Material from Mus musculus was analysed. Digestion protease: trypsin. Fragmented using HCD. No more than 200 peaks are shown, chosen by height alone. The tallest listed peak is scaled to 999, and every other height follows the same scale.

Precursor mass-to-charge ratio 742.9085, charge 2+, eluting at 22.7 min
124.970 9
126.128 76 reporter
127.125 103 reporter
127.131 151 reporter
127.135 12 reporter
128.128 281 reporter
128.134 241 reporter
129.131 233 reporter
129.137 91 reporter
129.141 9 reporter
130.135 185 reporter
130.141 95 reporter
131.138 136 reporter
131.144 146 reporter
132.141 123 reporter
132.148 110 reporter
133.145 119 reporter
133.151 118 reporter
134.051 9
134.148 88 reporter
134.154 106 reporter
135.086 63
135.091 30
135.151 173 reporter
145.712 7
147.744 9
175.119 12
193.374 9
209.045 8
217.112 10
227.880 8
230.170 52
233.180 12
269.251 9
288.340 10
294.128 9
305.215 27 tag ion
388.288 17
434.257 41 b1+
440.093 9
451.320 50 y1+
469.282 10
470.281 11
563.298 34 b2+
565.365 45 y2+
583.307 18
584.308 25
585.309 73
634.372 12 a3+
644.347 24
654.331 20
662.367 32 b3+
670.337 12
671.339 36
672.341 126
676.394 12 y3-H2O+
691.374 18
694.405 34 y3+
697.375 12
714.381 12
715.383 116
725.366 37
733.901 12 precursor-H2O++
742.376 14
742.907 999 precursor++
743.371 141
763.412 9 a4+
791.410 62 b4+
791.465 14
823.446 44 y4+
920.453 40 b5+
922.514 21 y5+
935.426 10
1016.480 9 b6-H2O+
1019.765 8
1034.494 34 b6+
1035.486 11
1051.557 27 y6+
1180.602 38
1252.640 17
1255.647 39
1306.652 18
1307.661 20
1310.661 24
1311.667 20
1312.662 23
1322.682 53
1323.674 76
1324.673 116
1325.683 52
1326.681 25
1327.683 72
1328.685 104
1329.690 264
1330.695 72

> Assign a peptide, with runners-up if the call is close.
1. [TMTpro]-EEVEENK[TMTpro]	secure